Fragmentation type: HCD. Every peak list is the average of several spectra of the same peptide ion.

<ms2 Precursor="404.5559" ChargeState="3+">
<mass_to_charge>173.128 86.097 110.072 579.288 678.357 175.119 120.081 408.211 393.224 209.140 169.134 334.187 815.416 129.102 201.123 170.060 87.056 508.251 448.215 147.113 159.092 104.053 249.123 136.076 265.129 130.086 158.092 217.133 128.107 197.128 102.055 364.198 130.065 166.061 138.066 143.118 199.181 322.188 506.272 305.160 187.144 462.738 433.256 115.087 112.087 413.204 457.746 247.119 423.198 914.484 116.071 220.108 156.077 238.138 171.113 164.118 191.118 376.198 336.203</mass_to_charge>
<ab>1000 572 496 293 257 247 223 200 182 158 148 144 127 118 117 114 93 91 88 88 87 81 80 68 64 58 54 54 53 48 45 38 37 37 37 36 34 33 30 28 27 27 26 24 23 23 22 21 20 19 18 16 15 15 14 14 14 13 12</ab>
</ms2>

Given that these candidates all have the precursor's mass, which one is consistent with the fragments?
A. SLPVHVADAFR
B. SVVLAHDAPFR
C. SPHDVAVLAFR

The answer is A. Matching b and y ions: 12 for A, 2 for B and 3 for C.

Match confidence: 0.99
Annotation: imm L/I (86.097), imm H (110.072), imm R-NH3 (112.087), imm F (120.081), internal-VA-CO (143.118), y1-NH3 (158.092), internal-PV-CO (169.134), internal-VA (171.113), a2 (173.128), y1 (175.119), internal-PV (197.128), b2 (201.123), y2-NH3 (305.160), y2 (322.188), internal-PVH (334.187), internal-VHV (336.203), y3-NH3 (376.198), y3 (393.224), y7^2 (408.211), internal-HVAD (423.198), internal-PVHV (433.256), y8^2 (457.746), y9^2 (506.272), y4 (508.251), y5 (579.288), y6 (678.357), y7 (815.416), y8 (914.484)